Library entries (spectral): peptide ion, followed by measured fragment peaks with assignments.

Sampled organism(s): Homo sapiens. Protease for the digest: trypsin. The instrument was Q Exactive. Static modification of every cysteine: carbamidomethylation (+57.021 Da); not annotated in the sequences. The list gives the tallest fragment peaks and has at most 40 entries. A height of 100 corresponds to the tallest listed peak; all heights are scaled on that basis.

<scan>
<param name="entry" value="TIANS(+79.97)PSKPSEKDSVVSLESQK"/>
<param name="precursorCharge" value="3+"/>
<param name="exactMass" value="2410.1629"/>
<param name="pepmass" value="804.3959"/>
<mz_array>362.210 604.333 632.378 635.275 638.663 676.687 691.363 700.358 706.372 733.349 745.869 754.872 763.888 766.887 772.070 790.424 830.939 879.406 889.506 893.939 922.981 928.948 957.498 976.530 1015.023 1050.037 1064.015 1091.552 1099.033 1106.528 1532.794</mz_array>
<intensity_array>7 2 14 5 3 2 16 3 2 8 16 100 8 5 3 15 2 3 4 3 22 3 12 7 2 24 3 16 9 3 6</intensity_array>
<label>"y3" "y5" "" "" "" "" "y6" "" "" "" "" "" "" "y14++" "" "y7" "y15++" "b8" "y8" "" "y17++" "" "y18-H3PO4++" "y9" "" "y20-H3PO4++" "" "y10" "y20++" "" "y14"</label>
</scan>
Est. probability: 98%